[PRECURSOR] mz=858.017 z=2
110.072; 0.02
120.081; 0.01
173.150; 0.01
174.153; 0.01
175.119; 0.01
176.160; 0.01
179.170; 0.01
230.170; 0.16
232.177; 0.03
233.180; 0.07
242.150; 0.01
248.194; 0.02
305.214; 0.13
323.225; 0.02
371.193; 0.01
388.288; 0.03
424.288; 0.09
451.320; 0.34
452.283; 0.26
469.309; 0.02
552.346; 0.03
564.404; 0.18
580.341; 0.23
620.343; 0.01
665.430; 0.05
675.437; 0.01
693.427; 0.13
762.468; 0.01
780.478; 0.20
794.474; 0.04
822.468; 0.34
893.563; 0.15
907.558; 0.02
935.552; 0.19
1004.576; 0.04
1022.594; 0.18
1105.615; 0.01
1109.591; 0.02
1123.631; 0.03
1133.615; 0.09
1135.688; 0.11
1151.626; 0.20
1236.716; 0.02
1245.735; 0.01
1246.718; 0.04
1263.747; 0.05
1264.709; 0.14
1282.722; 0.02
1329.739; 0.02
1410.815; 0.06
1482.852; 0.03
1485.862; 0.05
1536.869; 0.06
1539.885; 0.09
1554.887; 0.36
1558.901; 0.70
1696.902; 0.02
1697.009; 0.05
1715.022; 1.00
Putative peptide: (+304.21)-FQLELSQ(+0.98)IK(+304.21)
Confidence in the match: 99%
Modified residues: a TMTpro tag on the N-terminus, deamidation on Q7 and a TMTpro tag on K9
Molecular formula: C67[13C]14H133N13[15N]4O22
Calculated monoisotopic mass: 1714.0162 Da
Explained intensity: 66%
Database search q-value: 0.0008
Protein: Myosin heavy chain, cardiac muscle isoform isoform X3 (LOC103050634, A0A9F2QWV4)
Position in protein: 1651-1659
Taxon: Python bivittatus
Fragment matches: {"120.081": "immonium F", "242.150": "int. QL", "305.214": "intact tag", "371.193": "int. QLE", "424.288": "a1", "451.320": "y1", "452.283": "b1", "552.346": "a2", "564.404": "y2", "580.341": "b2", "665.430": "a3", "675.437": "y3-H2O", "693.427": "b3", "762.468": "y4-H2O", "780.478": "y4", "794.474": "a4", "822.468": "b4", "893.563": "y5", "907.558": "a5", "935.552": "b5", "1004.576": "b6-H2O", "1123.631": "a7", "1133.615": "b7-H2O", "1135.688": "y7", "1151.626": "b7", "1236.716": "a8", "1245.735": "y8-H2O", "1263.747": "y8", "1264.709": "b8", "1715.022": "precursor"}

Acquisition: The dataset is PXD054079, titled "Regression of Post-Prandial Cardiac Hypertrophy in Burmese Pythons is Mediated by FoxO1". Biological source: Python bivittatus. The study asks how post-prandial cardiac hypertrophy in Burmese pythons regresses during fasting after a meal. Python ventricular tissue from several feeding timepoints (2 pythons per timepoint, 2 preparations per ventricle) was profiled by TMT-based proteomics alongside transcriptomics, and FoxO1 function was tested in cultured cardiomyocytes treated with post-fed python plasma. Recorded for this sample: material: heart ventricle tissue; mixed: pooled feeding timepoints (TMT multiplex). Enzyme: trypsin. Acquisition instrument: Q Exactive HF-X. Fragment peaks have been charge-reduced to 1+ wherever their charge could be determined.